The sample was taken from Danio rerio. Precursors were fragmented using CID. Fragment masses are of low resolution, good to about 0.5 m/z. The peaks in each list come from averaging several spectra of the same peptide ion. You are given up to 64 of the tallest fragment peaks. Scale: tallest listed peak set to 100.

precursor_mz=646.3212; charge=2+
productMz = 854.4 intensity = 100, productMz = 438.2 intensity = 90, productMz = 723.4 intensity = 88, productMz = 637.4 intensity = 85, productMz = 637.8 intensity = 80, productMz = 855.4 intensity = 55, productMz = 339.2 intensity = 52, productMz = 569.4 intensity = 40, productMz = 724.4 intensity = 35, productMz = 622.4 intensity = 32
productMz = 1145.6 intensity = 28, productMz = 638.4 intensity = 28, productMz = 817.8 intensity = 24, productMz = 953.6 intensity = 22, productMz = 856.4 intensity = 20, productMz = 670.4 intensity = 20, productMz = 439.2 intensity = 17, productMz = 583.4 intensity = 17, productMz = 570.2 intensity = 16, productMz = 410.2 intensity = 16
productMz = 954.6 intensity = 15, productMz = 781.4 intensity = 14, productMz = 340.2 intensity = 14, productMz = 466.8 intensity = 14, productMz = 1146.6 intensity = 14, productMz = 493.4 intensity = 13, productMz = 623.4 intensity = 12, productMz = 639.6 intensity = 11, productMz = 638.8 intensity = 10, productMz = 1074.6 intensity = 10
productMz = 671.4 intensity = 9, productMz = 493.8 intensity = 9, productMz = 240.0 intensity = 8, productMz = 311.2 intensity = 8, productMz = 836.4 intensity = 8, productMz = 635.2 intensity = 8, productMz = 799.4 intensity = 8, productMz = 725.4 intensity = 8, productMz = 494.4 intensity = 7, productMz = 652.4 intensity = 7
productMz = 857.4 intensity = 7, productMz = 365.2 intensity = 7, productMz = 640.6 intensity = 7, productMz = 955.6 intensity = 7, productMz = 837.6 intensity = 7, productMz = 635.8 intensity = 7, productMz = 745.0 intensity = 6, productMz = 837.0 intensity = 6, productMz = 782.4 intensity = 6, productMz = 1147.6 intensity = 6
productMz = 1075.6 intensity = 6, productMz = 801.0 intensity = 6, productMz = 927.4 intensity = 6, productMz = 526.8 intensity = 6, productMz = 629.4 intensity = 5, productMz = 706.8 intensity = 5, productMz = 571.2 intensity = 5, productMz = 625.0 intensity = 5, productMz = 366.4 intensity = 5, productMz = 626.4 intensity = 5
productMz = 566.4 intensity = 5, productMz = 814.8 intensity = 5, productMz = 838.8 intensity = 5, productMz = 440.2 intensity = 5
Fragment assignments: 365.2 = y3, 493.4 = y4, 622.4 = y5, 723.4 = y6, 854.4 = y7, 953.6 = y8, 526.8 = y9++, 339.2 = b3, 438.2 = b4, 569.4 = b5, 670.4 = b6, 799.4 = b7, 927.4 = b8, 1074.6 = b9, 1145.6 = b10, 836.4 = y7-H2O, 652.4 = b6-H2O, 781.4 = b7-H2O, 311.2 = a3, 637.4 = prec-H2O++, 439.2 = b4 M+1, 623.4 = y5 M+1, 671.4 = b6 M+1, 724.4 = y6 M+1, 855.4 = y7 M+1, 954.6 = y8 M+1, 1075.6 = b9 M+1, 1146.6 = b10 M+1
Candidate: Q[Gln->pyro-Glu]QVVMTEQFAK [0.99]
Mods: cyclisation to pyroglutamate on Q1 | Share of listed intensity explained: 67% | Bond coverage: 9 of 10